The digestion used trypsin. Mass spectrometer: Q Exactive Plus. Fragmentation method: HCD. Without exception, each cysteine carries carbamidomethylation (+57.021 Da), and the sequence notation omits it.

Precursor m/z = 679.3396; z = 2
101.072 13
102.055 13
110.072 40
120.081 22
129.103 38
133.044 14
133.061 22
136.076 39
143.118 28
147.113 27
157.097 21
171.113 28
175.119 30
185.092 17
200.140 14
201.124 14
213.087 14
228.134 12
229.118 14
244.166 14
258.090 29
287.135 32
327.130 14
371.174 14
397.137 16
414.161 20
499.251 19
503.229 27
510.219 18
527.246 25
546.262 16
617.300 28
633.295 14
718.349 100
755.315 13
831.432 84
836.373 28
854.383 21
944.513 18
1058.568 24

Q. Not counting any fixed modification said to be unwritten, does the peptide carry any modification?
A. Modifications to report: none.

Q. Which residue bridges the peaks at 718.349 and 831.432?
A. Gap 113.083: leucine or isoleucine (L/I), residue mass 113.084.

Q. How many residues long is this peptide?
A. It contains 12 residues.

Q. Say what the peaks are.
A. Imm-Q at 101.072, Imm-E at 102.055, a2 at 157.097, y1 at 175.119, b2 at 185.092, internal NL-CO at 200.140, internal PD at 213.087, internal NL at 228.134, internal PDN at 327.130, b4-NH3 at 397.137, b4 at 414.161, a5 at 499.251, b5-NH3 at 510.219, b5 at 527.246, y4 at 546.262, y5 at 617.300, y6 at 718.349, y7 at 831.432, y8 at 944.513, y9 at 1058.568

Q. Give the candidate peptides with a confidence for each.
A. {"SPDNLITAEQNR": 0.99}

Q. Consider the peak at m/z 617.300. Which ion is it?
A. Assignment for m/z 617.300: y5, i.e. the last 5 residues (AEQNR), charge 1+.

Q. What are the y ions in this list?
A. y1, y4, y5, y6, y7, y8 and y9.

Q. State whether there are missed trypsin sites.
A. None present.